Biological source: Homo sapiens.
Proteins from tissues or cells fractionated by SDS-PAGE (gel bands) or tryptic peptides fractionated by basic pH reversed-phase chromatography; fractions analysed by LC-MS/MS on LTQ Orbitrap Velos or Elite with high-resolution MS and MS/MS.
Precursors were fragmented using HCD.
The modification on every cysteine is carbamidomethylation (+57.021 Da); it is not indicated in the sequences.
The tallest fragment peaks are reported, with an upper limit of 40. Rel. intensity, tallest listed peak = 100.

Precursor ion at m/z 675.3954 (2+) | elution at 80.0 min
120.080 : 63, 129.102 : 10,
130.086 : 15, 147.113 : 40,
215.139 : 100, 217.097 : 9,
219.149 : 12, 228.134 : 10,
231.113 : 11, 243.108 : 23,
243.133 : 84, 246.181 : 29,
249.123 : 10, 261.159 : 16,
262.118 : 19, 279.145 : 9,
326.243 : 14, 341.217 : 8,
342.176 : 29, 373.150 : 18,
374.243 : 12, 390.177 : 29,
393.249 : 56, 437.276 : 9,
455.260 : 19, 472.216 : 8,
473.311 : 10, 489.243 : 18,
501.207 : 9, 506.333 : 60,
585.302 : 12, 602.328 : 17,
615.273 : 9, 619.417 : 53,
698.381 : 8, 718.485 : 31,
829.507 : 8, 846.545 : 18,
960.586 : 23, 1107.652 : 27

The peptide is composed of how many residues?
Length: 11 residues.

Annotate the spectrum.
y1 +K at 147.11; y2 +V at 246.18; y3 +F at 393.25; y4 +I at 506.33; y5 +I at 619.42; y6 +V at 718.49; y7 +Q at 846.55; y8 +N at 960.59; y9 +F at 1107.65; b2 +LE at 243.13; y1-H2O at 129.10; y1-NH3 at 130.09; b5-NH3 at 615.27; a2 at 215.14; int QV at 228.13; int NQ at 243.11; int IF at 261.16; int FN at 262.12; int VII at 326.24; int QVI at 341.22; int NQV at 342.18; int IIF at 374.24; int FNQ at 390.18; int NQVI at 455.26; int VIIF at 473.31; int FNQV at 489.24; imm F at 120.08

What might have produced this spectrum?
LEFNQVIIFVK
Confidence in the match: very high, 99%

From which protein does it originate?
ATP-dependent RNA helicase DDX39A (DDX39A, O00148), residues 284 to 294.

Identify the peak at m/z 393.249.
The m/z 393.249 peak is y3, meaning the last 3 residues (FVK), charge 1+.

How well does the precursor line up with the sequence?
From the calculated m/z, 675.3950, an error of +0.6 ppm follows.

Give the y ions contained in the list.
y1, y2, y3, y4, y5, y6, y7, y8 and y9.